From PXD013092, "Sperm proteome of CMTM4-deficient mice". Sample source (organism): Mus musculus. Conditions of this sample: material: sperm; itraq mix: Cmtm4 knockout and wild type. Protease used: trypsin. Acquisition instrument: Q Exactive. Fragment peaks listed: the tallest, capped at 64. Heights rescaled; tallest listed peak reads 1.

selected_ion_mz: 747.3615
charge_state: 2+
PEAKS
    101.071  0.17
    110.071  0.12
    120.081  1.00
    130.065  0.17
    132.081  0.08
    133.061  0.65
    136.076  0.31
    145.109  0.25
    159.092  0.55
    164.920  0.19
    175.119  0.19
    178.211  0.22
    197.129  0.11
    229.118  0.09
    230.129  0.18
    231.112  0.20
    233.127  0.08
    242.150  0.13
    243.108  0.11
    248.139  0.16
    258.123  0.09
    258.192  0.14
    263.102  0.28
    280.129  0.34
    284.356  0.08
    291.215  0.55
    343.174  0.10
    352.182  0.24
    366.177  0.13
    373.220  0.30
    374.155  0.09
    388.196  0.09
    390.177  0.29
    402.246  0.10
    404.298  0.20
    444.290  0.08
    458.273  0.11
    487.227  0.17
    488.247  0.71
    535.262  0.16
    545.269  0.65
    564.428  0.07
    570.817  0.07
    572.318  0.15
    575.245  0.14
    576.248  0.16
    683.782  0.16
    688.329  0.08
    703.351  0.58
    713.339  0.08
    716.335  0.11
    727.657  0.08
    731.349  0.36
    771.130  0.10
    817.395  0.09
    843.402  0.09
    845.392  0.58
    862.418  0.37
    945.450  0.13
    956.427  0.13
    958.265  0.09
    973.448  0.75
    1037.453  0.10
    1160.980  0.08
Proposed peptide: (+144.10)-LDDGWNQIQFN
Est. probability: 99%
Chemical formula: C64[13C]3H96N17[15N]O21
Mass error: +1.1 ppm
Protein match: Cilia- and flagella-associated protein 20 (Cfap20, Q8BTU1)
Species: Mus musculus
Termini: one end was not made by the enzyme
Order taken from the database: I8-Q9
Annotated peaks:
y1 133.061
y2 280.129
b1 258.192
b2 373.220
b3 488.247
b4 545.269
b5 731.349
b6 845.392
b7 973.448
y2-NH3 263.102
y3-H2O 390.177
b5-H2O 713.339
b7-NH3 956.427
a5 703.351
a6 817.395
a7 945.450
QI internal 242.150
NQ internal 243.108
immonium Q 101.071
immonium F 120.081
immonium W 159.092
intact tag 145.109